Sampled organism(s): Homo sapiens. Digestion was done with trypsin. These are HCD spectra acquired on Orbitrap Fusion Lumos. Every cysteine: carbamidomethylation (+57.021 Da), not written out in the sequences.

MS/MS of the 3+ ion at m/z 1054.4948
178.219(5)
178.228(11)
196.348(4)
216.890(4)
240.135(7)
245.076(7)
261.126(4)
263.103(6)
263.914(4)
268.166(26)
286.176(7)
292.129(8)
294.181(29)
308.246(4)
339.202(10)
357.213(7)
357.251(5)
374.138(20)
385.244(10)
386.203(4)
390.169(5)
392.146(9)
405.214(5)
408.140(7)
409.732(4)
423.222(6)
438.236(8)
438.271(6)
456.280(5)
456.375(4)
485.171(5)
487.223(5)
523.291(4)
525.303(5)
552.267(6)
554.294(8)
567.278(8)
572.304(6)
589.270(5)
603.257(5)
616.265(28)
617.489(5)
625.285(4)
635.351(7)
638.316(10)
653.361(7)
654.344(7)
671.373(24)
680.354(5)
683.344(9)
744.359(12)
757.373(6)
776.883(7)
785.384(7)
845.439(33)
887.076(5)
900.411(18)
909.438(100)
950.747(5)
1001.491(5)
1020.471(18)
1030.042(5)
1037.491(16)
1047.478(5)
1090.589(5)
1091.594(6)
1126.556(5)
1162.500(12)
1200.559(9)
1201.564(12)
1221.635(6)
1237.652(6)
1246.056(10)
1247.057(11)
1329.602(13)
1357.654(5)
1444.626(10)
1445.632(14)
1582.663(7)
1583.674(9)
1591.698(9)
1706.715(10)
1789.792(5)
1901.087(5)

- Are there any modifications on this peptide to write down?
  Yes. On the peptide: oxidation on M24.

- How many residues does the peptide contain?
  28 amino acid residues.

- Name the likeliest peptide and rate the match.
  VSVVANTPSGPVEAFDFDEYQPEM[Oxidation]LEKF [very likely]

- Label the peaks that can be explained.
  245.08 -> int DE | 261.13 -> int M[Oxidation]L | 263.10 -> int FD | 268.17 -> b3-H2O | 286.18 -> b3 | 292.13 -> int YQ | 294.18 -> y2 | 357.21 -> int SVVA | 357.25 -> a4 | 374.14 -> int PEM[Oxidation] | 385.24 -> b4 | 386.20 -> int VANT | 390.17 -> int EM[Oxidation]L | 392.15 -> int FDE | 405.21 -> y3-H2O | 408.14 -> int DEY | 423.22 -> y3 | 438.24 -> int PSGPV | 438.27 -> b5-H2O | 456.28 -> b5 | 487.22 -> int PEM[Oxidation]L | 567.28 -> int PSGPVE | 616.27 -> int PEM[Oxidation]LE | 653.36 -> b7-H2O | 654.34 -> b7-NH3 | 671.37 -> b7 | 683.34 -> y5 | 744.36 -> int PEM[Oxidation]LEK | 845.44 -> y7-CH4SO | 909.44 -> y7 | 1020.47 -> y8-NH3 | 1037.49 -> y8 | 1090.59 -> b12-H2O | 1091.59 -> b12-H2O 13C | 1200.56 -> y9 | 1201.56 -> y9 13C | 1237.65 -> b13 | 1246.06 -> y21 2+ | 1329.60 -> y10 | 1444.63 -> y11 | 1445.63 -> y11 13C | 1591.70 -> y12 | 1706.72 -> y13 | 1789.79 -> y14-CH4SO

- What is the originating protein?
  Collagen alpha-3(VI) chain (COL6A3, P12111), residues 1887 to 1914.